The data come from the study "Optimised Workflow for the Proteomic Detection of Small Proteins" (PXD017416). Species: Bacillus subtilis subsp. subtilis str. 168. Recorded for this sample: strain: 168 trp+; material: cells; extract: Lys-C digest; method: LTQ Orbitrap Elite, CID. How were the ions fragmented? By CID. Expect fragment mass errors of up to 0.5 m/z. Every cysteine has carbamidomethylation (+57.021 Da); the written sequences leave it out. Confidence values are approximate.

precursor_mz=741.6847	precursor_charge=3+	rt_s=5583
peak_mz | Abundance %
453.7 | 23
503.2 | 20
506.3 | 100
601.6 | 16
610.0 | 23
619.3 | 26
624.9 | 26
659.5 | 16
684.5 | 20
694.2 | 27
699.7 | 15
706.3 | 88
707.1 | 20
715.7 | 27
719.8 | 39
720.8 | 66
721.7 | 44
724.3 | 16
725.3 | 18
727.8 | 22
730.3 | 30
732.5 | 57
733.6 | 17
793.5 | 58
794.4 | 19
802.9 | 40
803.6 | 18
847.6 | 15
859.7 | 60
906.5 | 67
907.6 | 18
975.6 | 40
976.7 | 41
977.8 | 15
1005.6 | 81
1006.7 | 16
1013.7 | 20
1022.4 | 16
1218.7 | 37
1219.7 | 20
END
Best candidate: (carb)-HPETGEVLVNENELIDEDK, 80%; another sequence or form, 20%
Identified fragments: b8++ (453.7), b9++ (503.2), y4 (506.3), y10++ (610.0), y5 (619.3), b11++ (624.9), y11++ (659.5), b6 (694.2), y6 (732.5), y6 iso1 (733.6), b7 (793.5), b7 iso1 (794.4), b14++ (802.9), b15++ (859.7), b8 (906.5), b8 iso1 (907.6), y8 (975.6), b9 (1005.6), b9 iso1 (1006.7), y18++ (1022.4), y10 (1218.7), y10 iso1 (1219.7)